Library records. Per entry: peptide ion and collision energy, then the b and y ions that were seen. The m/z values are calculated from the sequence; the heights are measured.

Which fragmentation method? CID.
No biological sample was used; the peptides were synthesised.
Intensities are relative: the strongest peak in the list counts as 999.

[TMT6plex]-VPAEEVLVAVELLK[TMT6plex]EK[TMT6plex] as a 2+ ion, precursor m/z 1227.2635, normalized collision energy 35
376.276 60 y_1
497.328 10 b_3
505.318 60 y_2
626.371 70 b_4
694.450 20 y_8^2+
755.414 210 b_5
800.526 90 y_10^2+
850.060 40 y_11^2+
854.482 240 b_6
862.576 290 y_3
914.582 150 y_12^2+
967.566 330 b_7
975.660 300 y_4
979.103 30 y_13^2+
1014.621 30 y_14^2+
1039.629 400 b_15^2+
1063.148 999 y_15^2+
1066.635 470 b_8
1088.744 250 y_5
1137.672 340 b_9
1217.787 70 y_6
1236.740 60 b_10
1316.855 170 y_7
1365.783 130 b_11
1387.892 569 y_8
1478.867 100 b_12
1486.961 260 y_9
1591.951 30 b_13
1600.045 210 y_10
1699.113 70 y_11
1828.156 110 y_12
1949.209 10 b_14
1957.199 10 y_13

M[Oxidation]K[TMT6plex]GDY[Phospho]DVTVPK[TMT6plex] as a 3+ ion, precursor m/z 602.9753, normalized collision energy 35
237.168 10 y_2^2+
286.702 20 y_3^2+
376.276 150 y_1
444.274 10 y_6^2+
460.693 10 b_5^2+
473.328 989 y_2
505.301 30 b_2
518.206 70 b_6^2+
562.322 90 b_3
565.788 30 y_7^2+
567.741 170 b_7^2+
572.397 130 y_3
618.264 140 b_8^2+
651.813 10 y_9^2+
667.799 999 b_9^2+
673.445 120 y_4
677.349 20 b_4
716.325 40 b_10^2+
772.513 10 y_5
830.442 30 y_10^2+

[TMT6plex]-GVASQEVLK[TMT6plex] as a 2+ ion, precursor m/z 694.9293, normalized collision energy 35
287.192 300 b_1
359.239 70 y_4^2+
376.276 869 y_1
386.260 629 b_2
457.297 490 b_3
489.360 729 y_2
544.329 360 b_4
551.837 40 y_8^2+
588.428 799 y_3
672.388 549 b_5
717.471 410 y_4
801.430 999 b_6
845.529 260 y_5
900.499 849 b_7
932.561 689 y_6
1003.599 799 y_7
1013.583 819 b_8
1102.667 180 y_8

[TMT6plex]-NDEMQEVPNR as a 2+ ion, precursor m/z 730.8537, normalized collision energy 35
289.162 20 y_2
344.213 110 b_1
371.696 20 y_6^2+
386.215 280 y_3
459.240 689 b_2
485.283 829 y_4
501.737 10 y_8^2+
588.283 380 b_3
614.326 80 y_5
719.323 150 b_4
742.384 30 y_6
847.382 160 b_5
873.425 290 y_7
976.424 999 b_6
1002.467 549 y_8
1075.493 709 b_7
1117.494 110 y_9
1286.588 60 b_9

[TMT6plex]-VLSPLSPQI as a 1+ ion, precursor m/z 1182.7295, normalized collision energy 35
329.239 10 b_1
357.213 40 y_3
442.323 120 b_2
444.245 20 y_4
529.355 330 b_3
626.407 20 b_4
654.382 170 y_6
739.492 320 b_5
741.414 70 y_7
826.524 999 b_6
854.498 30 y_8
1051.635 190 b_8

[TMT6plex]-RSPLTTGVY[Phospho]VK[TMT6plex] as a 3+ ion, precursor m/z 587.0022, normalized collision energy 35
188.642 10 y_1^2+
193.639 20 b_1^2+
237.155 30 b_2^2+
285.682 30 b_3^2+
342.224 250 b_4^2+
359.691 30 y_3^2+
376.276 939 y_1
386.271 120 b_1
392.748 380 b_5^2+
409.225 150 y_4^2+
437.735 170 y_5^2+
443.271 599 b_6^2+
471.782 619 b_7^2+
473.303 120 b_2
475.344 639 y_2
488.259 140 y_6^2+
521.316 749 b_8^2+
538.783 70 y_7^2+
570.356 60 b_3
595.325 50 y_8^2+
642.831 450 b_9^2+
643.852 260 y_9^2+
683.440 180 b_4
687.368 40 y_10^2+
692.365 280 b_10^2+
718.374 999 y_3
784.488 130 b_5
817.442 380 y_4
874.464 579 y_5
885.536 50 b_6
942.557 130 b_7
975.511 230 y_6
1041.625 60 b_8
1076.559 80 y_7
1189.643 10 y_8
1286.696 10 y_9